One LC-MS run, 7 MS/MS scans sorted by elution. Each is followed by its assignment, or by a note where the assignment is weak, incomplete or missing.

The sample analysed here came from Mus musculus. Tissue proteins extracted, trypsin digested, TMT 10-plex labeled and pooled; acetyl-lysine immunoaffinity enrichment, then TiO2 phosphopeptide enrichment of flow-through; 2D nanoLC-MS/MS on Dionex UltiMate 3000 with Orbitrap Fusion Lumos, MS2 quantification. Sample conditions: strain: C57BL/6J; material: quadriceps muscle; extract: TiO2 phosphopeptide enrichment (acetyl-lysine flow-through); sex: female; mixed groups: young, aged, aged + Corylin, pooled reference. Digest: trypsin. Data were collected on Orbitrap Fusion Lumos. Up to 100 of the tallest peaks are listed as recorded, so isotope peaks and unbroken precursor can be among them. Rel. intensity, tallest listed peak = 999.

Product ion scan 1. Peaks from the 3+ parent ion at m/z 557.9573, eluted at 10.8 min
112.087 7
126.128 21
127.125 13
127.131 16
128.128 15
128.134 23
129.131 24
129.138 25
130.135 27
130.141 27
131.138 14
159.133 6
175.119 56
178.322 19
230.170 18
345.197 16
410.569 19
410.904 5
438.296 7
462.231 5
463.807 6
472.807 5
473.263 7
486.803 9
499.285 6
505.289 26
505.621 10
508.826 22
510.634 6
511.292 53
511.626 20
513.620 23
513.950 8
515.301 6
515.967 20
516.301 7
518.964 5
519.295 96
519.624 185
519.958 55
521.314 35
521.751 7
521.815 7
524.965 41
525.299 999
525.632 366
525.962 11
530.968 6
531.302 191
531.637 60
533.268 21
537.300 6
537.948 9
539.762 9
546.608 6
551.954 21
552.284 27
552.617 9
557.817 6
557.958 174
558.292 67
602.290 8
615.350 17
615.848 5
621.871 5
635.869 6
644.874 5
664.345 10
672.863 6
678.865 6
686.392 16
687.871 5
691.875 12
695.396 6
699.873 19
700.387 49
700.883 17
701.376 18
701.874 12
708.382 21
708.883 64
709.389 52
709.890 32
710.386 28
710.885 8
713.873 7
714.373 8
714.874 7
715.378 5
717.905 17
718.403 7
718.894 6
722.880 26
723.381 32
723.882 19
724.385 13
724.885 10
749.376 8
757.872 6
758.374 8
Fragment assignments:
175.119,y1+
462.231,y4+
533.268,y5+
664.345,y9++
345.197,b1+
486.803,b4++
749.376,b9++
602.290,y6-H3PO4+
537.300,y8-H3PO4++
615.350,y9-H3PO4++
521.314,b5-H3PO4++
635.869,b8-H3PO4++
700.387,b9-H3PO4++
525.299,p-H3PO4+++
551.954,p-H2O+++
552.284,p-NH3+++
557.958,p+++
112.087,immonium R-NH3
230.170,intact tag
126.128,reporter ion
127.125,reporter ion
127.131,reporter ion
128.128,reporter ion
128.134,reporter ion
129.131,reporter ion
129.138,reporter ion
130.135,reporter ion
130.141,reporter ion
131.138,reporter ion
521.815,b5-H3PO4++ isotope
525.632,p-H3PO4+++ isotope
552.617,p-NH3+++ isotope
558.292,p+++ isotope
615.848,y9-H3PO4++ isotope
700.883,b9-H3PO4++ isotope
Sequences that fit: {"(tmt)-DRK(tmt)NS(ph)ASAER": "highly likely, 90%"}
PTMs: a TMT 6/10/11-plex tag on the N-terminus, a TMT 6/10/11-plex tag on K3 and phosphorylation on S5
Precursor mass error: -0.4 ppm
Backbone bonds with an ion: 5 of 9
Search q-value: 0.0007
Stretches of unproven order: R2-N4, S7-E9

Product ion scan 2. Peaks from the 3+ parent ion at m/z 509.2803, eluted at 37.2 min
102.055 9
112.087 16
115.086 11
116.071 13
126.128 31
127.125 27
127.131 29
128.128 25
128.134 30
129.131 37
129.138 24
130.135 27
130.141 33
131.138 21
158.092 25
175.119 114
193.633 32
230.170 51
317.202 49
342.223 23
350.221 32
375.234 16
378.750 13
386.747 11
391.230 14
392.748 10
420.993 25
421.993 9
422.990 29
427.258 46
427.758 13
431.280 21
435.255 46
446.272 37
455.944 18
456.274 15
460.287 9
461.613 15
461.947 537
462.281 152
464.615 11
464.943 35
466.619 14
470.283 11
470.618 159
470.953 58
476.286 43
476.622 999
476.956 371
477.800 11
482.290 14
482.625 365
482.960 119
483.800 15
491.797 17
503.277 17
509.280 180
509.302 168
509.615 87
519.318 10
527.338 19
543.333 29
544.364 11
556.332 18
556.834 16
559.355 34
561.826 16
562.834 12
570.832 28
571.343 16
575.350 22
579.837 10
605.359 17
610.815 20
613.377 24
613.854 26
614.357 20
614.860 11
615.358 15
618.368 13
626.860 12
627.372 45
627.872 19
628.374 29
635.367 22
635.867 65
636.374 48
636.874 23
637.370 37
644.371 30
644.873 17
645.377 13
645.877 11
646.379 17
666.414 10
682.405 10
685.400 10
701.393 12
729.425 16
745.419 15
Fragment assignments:
175.119,y1+
375.234,y3+
575.350,y5+
317.202,b1+
527.338,b3+
342.223,b4++
392.748,b5++
158.092,y1-NH3+
644.371,y6-H3PO4+
745.419,y7-H3PO4+
556.332,y10-H3PO4++
666.414,b4-NH3+
427.258,b6-H3PO4++
483.800,b7-H3PO4++
570.832,b9-H3PO4++
610.815,b9-H2O++
627.372,b10-H3PO4++
476.622,p-H3PO4+++
503.277,p-H2O+++
509.280,p+++
112.087,immonium R-NH3
230.170,intact tag
126.128,reporter ion
127.125,reporter ion
127.131,reporter ion
128.128,reporter ion
128.134,reporter ion
129.131,reporter ion
129.138,reporter ion
130.135,reporter ion
130.141,reporter ion
131.138,reporter ion
427.758,b6-H3PO4++ isotope
476.956,p-H3PO4+++ isotope
509.615,p+++ isotope
556.834,y10-H3PO4++ isotope
627.872,b10-H3PO4++ isotope
628.374,b10-H3PO4++ 2nd isotope
645.377,y6-H3PO4+ isotope
Sequences that fit: {"(tmt)-SPLRTS(ph)LSSLR": "highly likely, 85%", "(tmt)-SPLRT(ph)SLSSLR": "less likely, 10%"}
The fragments leave the site open.
PTMs: a TMT 6/10/11-plex tag on the N-terminus and phosphorylation on S6
Precursor mass error: -2.4 ppm
Backbone bonds with an ion: 7 of 10
Stretches of unproven order: P2-L3, L7-S8, S9-L10

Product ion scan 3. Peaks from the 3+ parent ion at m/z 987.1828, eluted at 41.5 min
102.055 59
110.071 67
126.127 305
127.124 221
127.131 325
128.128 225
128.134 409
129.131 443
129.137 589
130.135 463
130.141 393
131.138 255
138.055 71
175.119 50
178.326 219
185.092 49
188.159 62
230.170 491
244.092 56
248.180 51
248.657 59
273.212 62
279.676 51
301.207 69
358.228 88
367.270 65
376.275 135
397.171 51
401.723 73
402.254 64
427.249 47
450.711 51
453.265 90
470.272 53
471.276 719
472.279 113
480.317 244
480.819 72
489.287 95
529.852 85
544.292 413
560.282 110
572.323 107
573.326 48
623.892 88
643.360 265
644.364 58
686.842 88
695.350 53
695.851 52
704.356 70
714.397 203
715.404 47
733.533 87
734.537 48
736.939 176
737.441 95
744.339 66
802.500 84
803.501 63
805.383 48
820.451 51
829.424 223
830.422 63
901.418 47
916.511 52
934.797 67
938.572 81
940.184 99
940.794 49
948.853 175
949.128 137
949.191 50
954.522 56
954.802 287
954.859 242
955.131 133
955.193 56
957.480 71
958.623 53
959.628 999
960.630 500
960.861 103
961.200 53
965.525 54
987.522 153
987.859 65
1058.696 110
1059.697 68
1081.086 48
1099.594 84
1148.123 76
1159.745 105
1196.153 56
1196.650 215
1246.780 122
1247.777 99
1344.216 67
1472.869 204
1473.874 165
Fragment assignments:
376.275,y1+
733.533,y2+
367.270,y2++
959.628,y4+
480.317,y4++
1058.696,y5+
529.852,y5++
1159.745,y6+
1246.780,y7+
623.892,y7++
1472.869,y9+
736.939,y9++
916.511,y13++
1196.153,y18++
301.207,b1+
402.254,b2+
450.711,b6++
744.339,b12++
471.276,b3-H3PO4+
401.723,b6-H3PO4++
544.292,b9-H3PO4++
695.350,b12-H3PO4++
273.212,a1+
954.522,p-H3PO4+++
560.282,int PPHLD
102.055,immonium E
110.071,immonium H
230.170,intact tag
126.127,reporter ion
127.124,reporter ion
127.131,reporter ion
128.128,reporter ion
128.134,reporter ion
129.131,reporter ion
129.137,reporter ion
130.135,reporter ion
130.141,reporter ion
131.138,reporter ion
472.279,b3-H3PO4+ isotope
480.819,y4++ isotope
695.851,b12-H3PO4++ isotope
734.537,y2+ isotope
737.441,y9++ isotope
960.630,y4+ isotope
1059.697,y5+ isotope
1247.777,y7+ isotope
1473.874,y9+ isotope
Sequences that fit: {"(tmt)-ATS(ph)PPHLDGTSNPESTVPEK(tmt)K(tmt)": "more likely than not, 80%", "(tmt)-ATSPPHLDGTS(ph)NPESTVPEK(tmt)K(tmt)": "less likely, 10%", "(tmt)-ATSPPHLDGT(ph)SNPESTVPEK(tmt)K(tmt)": "less likely, 5%"}
The fragments leave the site open.

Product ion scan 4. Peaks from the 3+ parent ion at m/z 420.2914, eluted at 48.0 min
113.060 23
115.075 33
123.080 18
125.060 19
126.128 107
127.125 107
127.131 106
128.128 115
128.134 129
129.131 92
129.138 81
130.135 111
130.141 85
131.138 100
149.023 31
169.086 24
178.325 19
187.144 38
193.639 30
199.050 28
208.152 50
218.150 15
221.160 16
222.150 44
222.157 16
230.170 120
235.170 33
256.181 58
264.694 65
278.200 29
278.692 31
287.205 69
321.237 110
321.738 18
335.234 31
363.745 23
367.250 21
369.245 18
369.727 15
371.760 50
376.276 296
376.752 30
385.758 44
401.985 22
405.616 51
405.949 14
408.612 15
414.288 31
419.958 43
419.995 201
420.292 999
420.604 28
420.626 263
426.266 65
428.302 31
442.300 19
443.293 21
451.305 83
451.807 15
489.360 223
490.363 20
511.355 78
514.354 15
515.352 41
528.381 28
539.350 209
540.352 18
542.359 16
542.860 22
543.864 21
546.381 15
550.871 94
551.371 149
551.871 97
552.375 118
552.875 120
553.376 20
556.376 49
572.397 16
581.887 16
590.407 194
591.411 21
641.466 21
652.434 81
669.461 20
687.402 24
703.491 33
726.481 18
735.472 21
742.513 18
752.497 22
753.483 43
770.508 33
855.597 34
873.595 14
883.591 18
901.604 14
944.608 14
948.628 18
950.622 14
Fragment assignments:
376.276,y1+
489.360,y2+
590.407,y3+
703.491,y4+
235.170,y4+++
873.595,y6+
193.639,b1++
443.293,b2+
222.150,b2++
556.376,b3+
278.692,b3++
669.461,b4+
335.234,b4++
770.508,b5+
385.758,b5++
883.591,b6+
442.300,b6++
572.397,y3-H2O+
426.266,b2-NH3+
539.350,b3-NH3+
652.434,b4-NH3+
752.497,b5-H2O+
753.483,b5-NH3+
376.752,b5-H2O++
528.381,a3+
641.466,a4+
742.513,a5+
855.597,a6+
414.288,p-H2O+++
420.292,p+++
230.170,intact tag
126.128,reporter ion
127.125,reporter ion
127.131,reporter ion
128.128,reporter ion
128.134,reporter ion
129.131,reporter ion
129.138,reporter ion
130.135,reporter ion
130.141,reporter ion
131.138,reporter ion
420.626,p+++ isotope
490.363,y2+ isotope
540.352,b3-NH3+ isotope
591.411,y3+ isotope
Sequences that fit: {"(tmt)-RGILTLK(tmt)": "almost certain, 99%"}
PTMs: a TMT 6/10/11-plex tag on the N-terminus and a TMT 6/10/11-plex tag on K7
Precursor mass error: -1.2 ppm
Backbone bonds with an ion: 6 of 6
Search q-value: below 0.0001
Stretches of unproven order: none

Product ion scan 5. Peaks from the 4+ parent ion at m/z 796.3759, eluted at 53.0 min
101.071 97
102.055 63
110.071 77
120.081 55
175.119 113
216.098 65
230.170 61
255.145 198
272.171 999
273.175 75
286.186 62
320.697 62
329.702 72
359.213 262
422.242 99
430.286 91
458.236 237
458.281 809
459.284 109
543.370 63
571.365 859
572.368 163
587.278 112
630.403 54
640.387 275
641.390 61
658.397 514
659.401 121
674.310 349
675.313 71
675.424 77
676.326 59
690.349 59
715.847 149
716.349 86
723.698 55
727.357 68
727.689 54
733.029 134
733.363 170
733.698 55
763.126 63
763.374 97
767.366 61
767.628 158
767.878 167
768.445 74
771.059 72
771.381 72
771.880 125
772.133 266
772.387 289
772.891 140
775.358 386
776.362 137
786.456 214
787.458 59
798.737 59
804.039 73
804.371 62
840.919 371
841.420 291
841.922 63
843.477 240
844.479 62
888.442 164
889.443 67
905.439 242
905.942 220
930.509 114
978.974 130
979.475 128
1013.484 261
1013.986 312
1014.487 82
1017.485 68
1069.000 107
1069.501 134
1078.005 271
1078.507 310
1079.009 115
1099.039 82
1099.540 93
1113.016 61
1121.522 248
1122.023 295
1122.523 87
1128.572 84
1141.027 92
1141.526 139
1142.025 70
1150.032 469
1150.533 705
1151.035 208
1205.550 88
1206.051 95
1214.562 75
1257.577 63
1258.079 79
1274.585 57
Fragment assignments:
175.119,y1+
272.171,y2+
458.236,y4+
587.278,y5+
674.310,y6+
775.358,y7+
888.442,y8+
1017.485,y9+
1274.585,y11+
715.847,y12++
772.387,y13++
840.919,y14++
905.439,y15++
978.974,y16++
359.213,b1+
458.281,b2+
571.365,b3+
658.397,b4+
786.456,b5+
843.477,b6+
930.509,b7+
255.145,y2-NH3+
1013.484,y17-H3PO4++
1078.005,y18-H3PO4++
1121.522,y19-H3PO4++
1150.032,y20-H3PO4++
640.387,b4-H2O+
768.445,b5-H2O+
1128.572,b9-H3PO4+
771.381,b12-H3PO4++
1099.039,b17-H3PO4++
430.286,a2+
543.370,a3+
630.403,a4+
771.880,p-H3PO4++++
216.098,int SQ
101.071,immonium Q
102.055,immonium E
110.071,immonium H
120.081,immonium F
230.170,intact tag
273.175,y2+ isotope
459.284,b2+ isotope
572.368,b3+ isotope
641.390,b4-H2O+ isotope
659.401,b4+ isotope
675.313,y6+ isotope
716.349,y12++ isotope
772.133,p-H3PO4++++ isotope
772.891,y13++ isotope
776.362,y7+ isotope
787.458,b5+ isotope
841.420,y14++ isotope
841.922,y14++ 2nd isotope
844.479,b6+ isotope
889.443,y8+ isotope
905.942,y15++ isotope
979.475,y16++ isotope
1013.986,y17-H3PO4++ isotope
1014.487,y17-H3PO4++ 2nd isotope
1078.507,y18-H3PO4++ isotope
1079.009,y18-H3PO4++ 2nd isotope
1099.540,b17-H3PO4++ isotope
1122.023,y19-H3PO4++ isotope
1122.523,y19-H3PO4++ 2nd isotope
1150.533,y20-H3PO4++ isotope
1151.035,y20-H3PO4++ 2nd isotope
Sequences that fit: {"(tmt)-EVLSQGSES(ph)FEHIREQELTSEGEPR": "almost certain, 99%"}
PTMs: a TMT 6/10/11-plex tag on the N-terminus and phosphorylation on S9
Precursor mass error: -0.7 ppm
Backbone bonds with an ion: 21 of 24
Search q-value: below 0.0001
Stretches of unproven order: E8-S9, E15-Q16, G22-E23

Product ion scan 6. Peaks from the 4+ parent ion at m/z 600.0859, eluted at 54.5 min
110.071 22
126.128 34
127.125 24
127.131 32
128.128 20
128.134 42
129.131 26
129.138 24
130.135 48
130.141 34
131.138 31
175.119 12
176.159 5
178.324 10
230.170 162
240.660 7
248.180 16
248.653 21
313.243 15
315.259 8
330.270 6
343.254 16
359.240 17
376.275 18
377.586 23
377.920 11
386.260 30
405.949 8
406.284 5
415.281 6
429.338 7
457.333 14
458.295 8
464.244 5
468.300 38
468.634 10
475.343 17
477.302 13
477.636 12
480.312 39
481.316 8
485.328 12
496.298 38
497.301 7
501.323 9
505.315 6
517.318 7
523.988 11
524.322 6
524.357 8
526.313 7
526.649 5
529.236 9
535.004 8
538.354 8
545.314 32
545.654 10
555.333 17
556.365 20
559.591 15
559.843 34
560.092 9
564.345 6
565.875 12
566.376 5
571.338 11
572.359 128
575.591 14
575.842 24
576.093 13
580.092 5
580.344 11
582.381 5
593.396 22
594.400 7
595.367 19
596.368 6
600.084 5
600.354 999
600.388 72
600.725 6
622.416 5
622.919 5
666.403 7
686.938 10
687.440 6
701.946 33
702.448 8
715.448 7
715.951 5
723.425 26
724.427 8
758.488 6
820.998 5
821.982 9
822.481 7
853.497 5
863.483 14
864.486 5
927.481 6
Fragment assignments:
175.119,y1+
359.240,y3+
496.298,y4+
248.653,y4++
595.367,y5+
666.403,y6+
723.425,y7+
927.481,y9+
464.244,y9++
343.254,b1+
480.312,b2+
240.660,b2++
593.396,b3+
524.357,b5++
863.483,y9-CH4SO+
565.875,b6-H3PO4++
622.416,b7-H3PO4++
686.938,b8-H3PO4++
715.448,b9-H3PO4++
315.259,a1+
575.591,p-H3PO4++++
600.084,p++++
110.071,immonium H
230.170,intact tag
126.128,reporter ion
127.125,reporter ion
127.131,reporter ion
128.128,reporter ion
128.134,reporter ion
129.131,reporter ion
129.138,reporter ion
130.135,reporter ion
130.141,reporter ion
131.138,reporter ion
481.316,b2+ isotope
497.301,y4+ isotope
566.376,b6-H3PO4++ isotope
575.842,p-H3PO4++++ isotope
576.093,p-H3PO4++++ 2nd isotope
594.400,b3+ isotope
596.368,y5+ isotope
622.919,b7-H3PO4++ isotope
687.440,b8-H3PO4++ isotope
715.951,b9-H3PO4++ isotope
724.427,y7+ isotope
864.486,y9-CH4SO+ isotope
Sequences that fit: {"(tmt)-IHLPK(tmt)T(ph)LEGM(ox)GAVHALR": "almost certain, 99%"}
PTMs: a TMT 6/10/11-plex tag on the N-terminus, a TMT 6/10/11-plex tag on K5, phosphorylation on T6 and oxidation on M10
Precursor mass error: -1.0 ppm
Backbone bonds with an ion: 11 of 16
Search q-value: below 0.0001
Stretches of unproven order: P4-K5, T6-E8, G9-M10, A15-L16

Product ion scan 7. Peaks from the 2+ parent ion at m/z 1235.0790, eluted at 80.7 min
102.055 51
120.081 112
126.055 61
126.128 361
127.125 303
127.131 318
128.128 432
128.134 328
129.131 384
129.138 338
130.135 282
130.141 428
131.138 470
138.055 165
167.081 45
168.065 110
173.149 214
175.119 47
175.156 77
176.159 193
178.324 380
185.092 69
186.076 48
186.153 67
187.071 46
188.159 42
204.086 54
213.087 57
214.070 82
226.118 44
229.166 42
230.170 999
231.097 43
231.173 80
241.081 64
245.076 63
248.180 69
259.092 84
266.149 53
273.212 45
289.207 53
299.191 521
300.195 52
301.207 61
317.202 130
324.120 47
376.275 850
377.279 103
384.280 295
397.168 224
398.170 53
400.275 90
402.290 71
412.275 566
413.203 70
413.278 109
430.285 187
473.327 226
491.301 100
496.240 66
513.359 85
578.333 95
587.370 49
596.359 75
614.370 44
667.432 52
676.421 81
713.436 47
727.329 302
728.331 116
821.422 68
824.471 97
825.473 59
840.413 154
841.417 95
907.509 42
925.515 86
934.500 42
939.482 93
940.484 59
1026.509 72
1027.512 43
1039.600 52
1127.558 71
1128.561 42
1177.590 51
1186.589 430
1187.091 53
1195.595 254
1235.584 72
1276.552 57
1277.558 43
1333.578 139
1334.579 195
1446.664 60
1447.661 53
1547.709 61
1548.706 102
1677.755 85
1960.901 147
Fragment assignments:
376.275,y1+
491.301,y2+
578.333,y3+
727.329,y4+
840.413,y5+
939.482,y6+
1026.509,y7+
1127.558,y8+
1276.552,y9+
1333.578,y10+
1446.664,y11+
1547.709,y12+
397.168,b1+
412.275,b2-H3PO4+
596.359,b4-H3PO4+
824.471,b6-H3PO4+
925.515,b7-H3PO4+
413.203,int PSVE
102.055,immonium E
230.170,intact tag
126.128,reporter ion
127.125,reporter ion
127.131,reporter ion
128.128,reporter ion
128.134,reporter ion
129.131,reporter ion
129.138,reporter ion
130.135,reporter ion
130.141,reporter ion
131.138,reporter ion
231.173,intact tag isotope
377.279,y1+ isotope
398.170,b1+ isotope
413.278,b2-H3PO4+ isotope
728.331,y4+ isotope
825.473,b6-H3PO4+ isotope
841.417,y5+ isotope
940.484,y6+ isotope
1027.512,y7+ isotope
1128.561,y8+ isotope
1277.558,y9+ isotope
1334.579,y10+ isotope
1447.661,y11+ isotope
1548.706,y12+ isotope
Sequences that fit: {"(tmt)-S(ph)LPSVETLGC(mmts)TSVIC(mmts)SDK(tmt)": "more likely than not, 80%", "(tmt)-SLPSVET(ph)LGC(mmts)TSVIC(mmts)SDK(tmt)": "less likely, 10%", "(tmt)-SLPS(ph)VETLGC(mmts)TSVIC(mmts)SDK(tmt)": "less likely, 5%"}
The fragments leave the site open.